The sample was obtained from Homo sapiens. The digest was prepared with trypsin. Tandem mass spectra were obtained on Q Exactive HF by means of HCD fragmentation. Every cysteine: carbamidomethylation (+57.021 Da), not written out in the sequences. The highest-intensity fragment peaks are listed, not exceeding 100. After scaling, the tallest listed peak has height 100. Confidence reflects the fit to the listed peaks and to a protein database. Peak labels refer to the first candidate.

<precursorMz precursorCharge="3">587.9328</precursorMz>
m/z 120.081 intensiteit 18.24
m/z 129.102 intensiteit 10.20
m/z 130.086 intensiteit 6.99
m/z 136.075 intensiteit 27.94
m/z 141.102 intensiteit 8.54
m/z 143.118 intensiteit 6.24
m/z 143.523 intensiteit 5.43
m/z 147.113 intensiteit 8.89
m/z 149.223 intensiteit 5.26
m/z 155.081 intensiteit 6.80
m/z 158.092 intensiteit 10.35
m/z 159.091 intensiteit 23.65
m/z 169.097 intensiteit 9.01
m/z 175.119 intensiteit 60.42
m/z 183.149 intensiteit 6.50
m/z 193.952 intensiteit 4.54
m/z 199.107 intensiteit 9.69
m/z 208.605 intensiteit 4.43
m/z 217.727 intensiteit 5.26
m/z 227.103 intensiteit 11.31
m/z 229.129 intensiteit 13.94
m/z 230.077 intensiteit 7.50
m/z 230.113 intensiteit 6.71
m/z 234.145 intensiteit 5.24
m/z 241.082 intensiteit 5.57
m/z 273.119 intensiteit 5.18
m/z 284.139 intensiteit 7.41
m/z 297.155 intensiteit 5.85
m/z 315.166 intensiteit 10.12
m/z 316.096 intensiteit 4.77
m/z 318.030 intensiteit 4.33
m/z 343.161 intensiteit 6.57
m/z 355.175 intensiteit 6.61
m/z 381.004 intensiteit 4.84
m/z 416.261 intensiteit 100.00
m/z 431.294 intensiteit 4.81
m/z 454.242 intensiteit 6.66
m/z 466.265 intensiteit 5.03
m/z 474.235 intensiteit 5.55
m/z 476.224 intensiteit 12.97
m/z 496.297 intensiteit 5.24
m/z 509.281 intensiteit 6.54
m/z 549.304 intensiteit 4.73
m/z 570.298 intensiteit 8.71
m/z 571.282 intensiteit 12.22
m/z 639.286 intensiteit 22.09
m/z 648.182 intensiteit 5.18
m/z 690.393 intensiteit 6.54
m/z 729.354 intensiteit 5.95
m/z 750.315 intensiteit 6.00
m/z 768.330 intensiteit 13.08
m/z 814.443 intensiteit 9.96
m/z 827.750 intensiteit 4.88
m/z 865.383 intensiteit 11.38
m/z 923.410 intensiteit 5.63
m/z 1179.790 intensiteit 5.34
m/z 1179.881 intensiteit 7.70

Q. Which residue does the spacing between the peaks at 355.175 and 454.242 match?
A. gap=99.067; residue=valine (V); residue mass=99.068

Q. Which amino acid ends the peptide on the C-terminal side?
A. Arginine, i.e. R.

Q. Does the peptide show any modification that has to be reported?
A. No, nothing to report.

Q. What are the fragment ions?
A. y1 = 175.119, y3 = 476.224, y4 = 639.286, y5 = 768.330, y6 = 865.383, b2 = 169.097, b3 = 355.175, b4 = 454.242, y1-NH3 = 158.092, y2-NH3 = 273.119, y5-H2O = 750.315, a2 = 141.102, Y immonium = 136.075, W immonium = 159.091

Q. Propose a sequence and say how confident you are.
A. APWVEQEGPEYWDR (prob. 99%)

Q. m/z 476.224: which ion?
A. The peak at m/z 476.224 is the ion y3, which here means the last 3 residues (WDR), charge 1+.